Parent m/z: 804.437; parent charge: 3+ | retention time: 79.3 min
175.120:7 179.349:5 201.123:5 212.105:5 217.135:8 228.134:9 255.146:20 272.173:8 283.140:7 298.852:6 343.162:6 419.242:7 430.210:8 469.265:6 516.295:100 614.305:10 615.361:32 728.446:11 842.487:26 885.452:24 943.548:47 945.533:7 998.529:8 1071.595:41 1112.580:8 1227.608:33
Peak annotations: y1 (175.120), a2 (217.135), int(LN) (228.134), y2-NH3 (255.146), y2 (272.173), int(PGQ) (283.140), int(NLD) (343.162), y3 (419.242), b4 (430.210), y4 (516.295), y5 (615.361), y6 (728.446), y7 (842.487), b8 (885.452), y8 (943.548), b9 (998.529), y9 (1071.595), b10 (1112.580), b11 (1227.608)
Peptide: FPGQLNLDINDIQTNLVPFPR - 99%
Modified residues: none; Elemental formula: C110H171N29O32; Theoretical neutral mass: 2410.2645 Da; Cleavages seen: 14 of 20; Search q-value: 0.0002; Species: Dictyostelium discoideum

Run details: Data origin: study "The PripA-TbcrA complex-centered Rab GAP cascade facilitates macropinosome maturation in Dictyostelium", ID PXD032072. The sample was obtained from Dictyostelium discoideum. Cleavage enzyme: trypsin. Note that the data were acquired on Q Exactive with HCD fragmentation.